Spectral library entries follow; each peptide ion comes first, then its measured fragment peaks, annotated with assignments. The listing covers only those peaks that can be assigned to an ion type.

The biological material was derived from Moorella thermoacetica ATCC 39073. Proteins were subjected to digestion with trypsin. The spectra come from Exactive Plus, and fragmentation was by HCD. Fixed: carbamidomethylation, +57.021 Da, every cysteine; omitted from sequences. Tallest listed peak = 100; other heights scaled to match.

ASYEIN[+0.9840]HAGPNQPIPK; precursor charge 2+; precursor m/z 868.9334
(129.102,20.3)(y1-H2O)  (136.076,27.5)(imm(Y))  (147.113,15.1)(y1)
(226.155,19.1)(y2-H2O)  (244.166,100.0)(y2)  (293.113,14.1)(internal-YE)
(304.129,17.7)(b3-H2O)  (322.140,6.0)(b3)  (380.145,5.1)(internal-SYE)
(423.189,7.0)(a4)  (451.183,23.3)(b4)  (454.302,14.8)(y4)
(643.850,5.1)(y12++)  (788.356,7.0)(a7)  (793.456,8.7)(y7)
(816.347,15.9)(b7)  (850.476,22.3)(y8)  (859.929,5.1)(prec-H2O++)
(887.390,13.0)(b8)  (921.516,21.4)(y9)  (944.417,6.8)(b9)
(1058.575,9.6)(y10)  (1173.600,27.0)(y11)  (1283.570,15.3)(b12)
(1286.686,6.6)(y12)  (1465.716,6.5)(a14)  (1493.705,16.3)(b14)
Confidence: 99%